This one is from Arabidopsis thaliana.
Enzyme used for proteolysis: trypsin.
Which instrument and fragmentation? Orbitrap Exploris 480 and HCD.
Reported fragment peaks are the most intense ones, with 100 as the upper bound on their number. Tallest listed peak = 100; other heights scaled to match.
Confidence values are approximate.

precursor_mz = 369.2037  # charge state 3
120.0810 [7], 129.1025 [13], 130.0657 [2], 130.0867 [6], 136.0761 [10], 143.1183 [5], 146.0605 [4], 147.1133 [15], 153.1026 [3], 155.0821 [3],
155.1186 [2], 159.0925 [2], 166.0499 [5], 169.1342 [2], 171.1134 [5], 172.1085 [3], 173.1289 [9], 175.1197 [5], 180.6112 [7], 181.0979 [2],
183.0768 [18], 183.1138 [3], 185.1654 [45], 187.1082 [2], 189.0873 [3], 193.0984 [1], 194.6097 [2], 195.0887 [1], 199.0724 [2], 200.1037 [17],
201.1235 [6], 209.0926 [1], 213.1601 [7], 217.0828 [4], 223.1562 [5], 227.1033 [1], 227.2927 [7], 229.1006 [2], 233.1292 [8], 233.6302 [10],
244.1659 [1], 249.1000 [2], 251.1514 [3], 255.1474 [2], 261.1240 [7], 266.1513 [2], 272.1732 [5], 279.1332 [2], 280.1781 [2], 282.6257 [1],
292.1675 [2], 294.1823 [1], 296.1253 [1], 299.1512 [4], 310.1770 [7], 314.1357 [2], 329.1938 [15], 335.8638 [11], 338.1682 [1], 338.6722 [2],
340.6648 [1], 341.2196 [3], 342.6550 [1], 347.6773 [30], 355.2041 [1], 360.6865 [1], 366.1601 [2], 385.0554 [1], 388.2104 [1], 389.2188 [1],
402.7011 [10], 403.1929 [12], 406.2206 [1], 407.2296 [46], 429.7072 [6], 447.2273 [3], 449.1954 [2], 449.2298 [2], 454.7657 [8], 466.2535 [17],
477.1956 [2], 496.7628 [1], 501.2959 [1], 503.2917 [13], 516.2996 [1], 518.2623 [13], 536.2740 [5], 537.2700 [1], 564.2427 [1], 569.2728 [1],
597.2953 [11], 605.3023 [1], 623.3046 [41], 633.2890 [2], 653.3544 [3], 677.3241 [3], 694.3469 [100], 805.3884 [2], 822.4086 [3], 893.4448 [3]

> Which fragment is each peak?
VA-28 internal at 143.1183 | GP internal at 155.0821 | VA internal at 171.1134 | AQ-28 internal at 172.1085 | y1 at 175.1197 | a2 at 185.1654 | HG internal at 195.0887 | AQ internal at 200.1037 | b2 at 213.1601 | PM internal at 229.1006 | y4^2 at 233.6302 | y2-17 at 255.1474 | y2 at 272.1732 | y5^2 at 299.1512 | y3 at 329.1938 | y6^2 at 347.6773 | PMH internal at 366.1601 | y7-17^2 at 403.1929 | y8^2 at 447.2273 | y4-17 at 449.2298 | y4 at 466.2535 | y9^2 at 496.7628 | y5 at 597.2953 | y6-17 at 677.3241 | y6 at 694.3469 | y7-17 at 805.3884 | y7 at 822.4086 | y8 at 893.4448

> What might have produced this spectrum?
LVAQPMHGPR
Confidence in the match: secure, 99%